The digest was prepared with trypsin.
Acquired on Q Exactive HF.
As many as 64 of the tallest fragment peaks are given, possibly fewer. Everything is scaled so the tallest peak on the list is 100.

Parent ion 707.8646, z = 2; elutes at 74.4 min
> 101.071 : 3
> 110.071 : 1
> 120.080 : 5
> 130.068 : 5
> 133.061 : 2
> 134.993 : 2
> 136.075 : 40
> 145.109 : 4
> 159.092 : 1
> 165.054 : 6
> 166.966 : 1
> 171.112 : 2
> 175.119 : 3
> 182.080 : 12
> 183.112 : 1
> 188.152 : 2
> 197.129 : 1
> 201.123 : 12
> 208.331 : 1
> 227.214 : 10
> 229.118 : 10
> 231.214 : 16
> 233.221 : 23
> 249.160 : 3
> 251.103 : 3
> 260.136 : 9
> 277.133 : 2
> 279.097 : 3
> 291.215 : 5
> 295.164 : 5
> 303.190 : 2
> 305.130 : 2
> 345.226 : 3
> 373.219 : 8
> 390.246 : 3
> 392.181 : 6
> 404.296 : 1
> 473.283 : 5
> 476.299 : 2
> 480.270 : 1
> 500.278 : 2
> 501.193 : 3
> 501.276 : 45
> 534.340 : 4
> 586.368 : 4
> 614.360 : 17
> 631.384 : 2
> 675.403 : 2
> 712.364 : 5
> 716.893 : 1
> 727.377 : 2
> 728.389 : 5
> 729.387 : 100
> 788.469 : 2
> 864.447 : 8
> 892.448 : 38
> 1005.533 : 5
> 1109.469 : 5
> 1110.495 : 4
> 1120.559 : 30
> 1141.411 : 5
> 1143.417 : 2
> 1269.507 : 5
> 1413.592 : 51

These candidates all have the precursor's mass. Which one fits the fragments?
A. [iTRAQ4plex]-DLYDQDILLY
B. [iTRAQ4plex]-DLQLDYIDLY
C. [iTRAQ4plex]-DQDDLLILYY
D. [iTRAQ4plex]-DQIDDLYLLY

B - [iTRAQ4plex]-DLQLDYIDLY. b and y ion matches: 5 for A, 10 for B, 2 for C and 5 for D.

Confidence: confident, 98%
Peaks accounted for: Q immonium 101.07 | Y immonium 136.08 | cleaved tag 145.11 | y1 182.08 | int. LD-CO 201.12 | int. LD 229.12 | int. DY-CO 251.10 | b1 260.14 | int. DY 279.10 | y2 295.16 | a2 345.23 | b2 373.22 | y3-H2O 392.18 | a3 473.28 | b3 501.28 | a4 586.37 | b4 614.36 | b5-NH3 712.36 | b5 729.39 | b6 892.45 | b7 1005.53 | b8 1120.56